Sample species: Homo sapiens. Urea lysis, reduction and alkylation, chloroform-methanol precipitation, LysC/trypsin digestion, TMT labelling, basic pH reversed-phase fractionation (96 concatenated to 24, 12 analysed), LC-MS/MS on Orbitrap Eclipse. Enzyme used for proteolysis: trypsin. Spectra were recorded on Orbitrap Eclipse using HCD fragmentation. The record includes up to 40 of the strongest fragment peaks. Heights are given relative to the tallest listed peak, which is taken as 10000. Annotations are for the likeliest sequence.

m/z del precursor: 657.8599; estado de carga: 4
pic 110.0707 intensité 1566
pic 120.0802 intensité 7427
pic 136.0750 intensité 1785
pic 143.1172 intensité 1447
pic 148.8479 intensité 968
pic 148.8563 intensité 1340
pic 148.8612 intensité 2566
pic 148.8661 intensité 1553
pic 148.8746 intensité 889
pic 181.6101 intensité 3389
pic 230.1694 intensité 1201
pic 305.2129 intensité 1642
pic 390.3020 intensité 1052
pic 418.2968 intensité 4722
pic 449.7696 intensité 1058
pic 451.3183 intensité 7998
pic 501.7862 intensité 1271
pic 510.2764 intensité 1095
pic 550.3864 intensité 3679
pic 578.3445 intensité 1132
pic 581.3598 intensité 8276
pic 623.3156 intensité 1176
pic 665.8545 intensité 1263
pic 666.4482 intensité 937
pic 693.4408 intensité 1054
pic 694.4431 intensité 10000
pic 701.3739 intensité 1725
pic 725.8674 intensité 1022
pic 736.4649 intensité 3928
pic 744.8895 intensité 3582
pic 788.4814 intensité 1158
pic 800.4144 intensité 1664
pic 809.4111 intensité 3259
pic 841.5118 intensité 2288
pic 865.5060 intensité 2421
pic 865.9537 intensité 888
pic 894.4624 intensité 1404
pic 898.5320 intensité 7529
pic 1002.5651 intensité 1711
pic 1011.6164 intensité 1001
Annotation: y(1) +K(+304.21) at 451.3183; y(2) +V at 550.3864; y(3) +W at 736.4649; y(4) +E at 865.5060; y(5) +H at 1002.5651; y(5)^2+ at 501.7862; y(8)^2+ +EQA at 665.8545; y(9)^2+ +A at 701.3739; y(10)^2+ +S at 744.8895; y(11)^2+ +E at 809.4111; y(12)^2+ +L at 865.9537; y(13)^2+ +G at 894.4624; b(1) +(+304.21)-L at 418.2968; b(2) +Y at 581.3598; b(3) +L at 694.4431; b(4) +F at 841.5118; b(5) +G at 898.5320; b(6) +L at 1011.6164; a(1) at 390.3020; a(3) at 666.4482; imm H at 110.0707; imm F at 120.0802; imm Y at 136.0750; whole tag at 305.2129
Sequence: (+304.21)-LYLFGLESAEQAHEWVK(+304.21) (firm)
Molecular formula: C111[13C]14H188N24[15N]4O33; Monoisotopic mass: 2627.4245 Da; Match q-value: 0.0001; Protein match: Arf-GAP with Rho-GAP domain, ANK repeat and PH domain-containing protein 1 (ARAP1, Q96P48); Taxon: Homo sapiens